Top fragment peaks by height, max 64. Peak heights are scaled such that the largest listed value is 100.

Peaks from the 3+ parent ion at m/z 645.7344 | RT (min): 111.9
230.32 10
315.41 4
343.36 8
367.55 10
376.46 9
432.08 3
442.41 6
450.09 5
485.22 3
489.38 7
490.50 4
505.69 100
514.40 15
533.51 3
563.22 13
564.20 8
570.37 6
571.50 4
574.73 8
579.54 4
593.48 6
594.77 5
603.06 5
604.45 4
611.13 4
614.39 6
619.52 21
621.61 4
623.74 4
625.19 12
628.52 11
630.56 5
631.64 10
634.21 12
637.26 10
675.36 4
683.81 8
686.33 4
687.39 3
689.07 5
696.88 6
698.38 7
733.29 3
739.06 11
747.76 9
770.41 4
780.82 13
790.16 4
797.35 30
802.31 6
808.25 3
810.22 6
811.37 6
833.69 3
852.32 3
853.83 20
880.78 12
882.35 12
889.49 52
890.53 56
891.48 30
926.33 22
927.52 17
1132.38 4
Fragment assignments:
376.46  y(1) +K[+229.1629]
367.55  y(2)(2+) +K[+229.1629]
505.69  y(4)(2+) +FE
563.22  y(5)(2+) +D
619.52  y(6)(2+) +L
747.76  y(8)(2+) +QQ
797.35  y(9)(2+) +V
343.36  b(1) +[+229.1629]-I
442.41  b(2) +V
570.37  b(3) +Q
698.38  b(4) +Q
780.82  b(9)(2+)
315.41  a(1)
Rank 1: [+229.1629]-IVQQLDFEK[+229.1629]K[+229.1629] [99%]
PTMs: a TMT 6/10/11-plex tag on the N-terminus, a TMT 6/10/11-plex tag on K9 and a TMT 6/10/11-plex tag on K10 | Chemical formula: C81[13C]12H154N17[15N]3O23 | Theoretical neutral mass: 1934.1809 Da | Precursor error: +0.2 ppm | Intensity explained: 33% | Bonds covered: 8 of 9 | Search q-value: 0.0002 | Protein match: Protocadherin Fat 1 (FAT1, Q14517) | Position in protein: 985-994 | Organism: Homo sapiens

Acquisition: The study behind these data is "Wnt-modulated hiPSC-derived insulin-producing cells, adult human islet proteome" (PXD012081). The analysed material came from Homo sapiens. Experimental condition: run type: fraction series; material: hiPSC-derived pancreatic endocrine cells and adult pancreatic islets (mixed in TMT pool); extract: basic pH reversed-phase peptide fraction. Peptides were generated by digestion with trypsin. MS2 spectra: CID, acquired on Orbitrap Fusion. The fragment scans are low resolution (about ±0.5 m/z).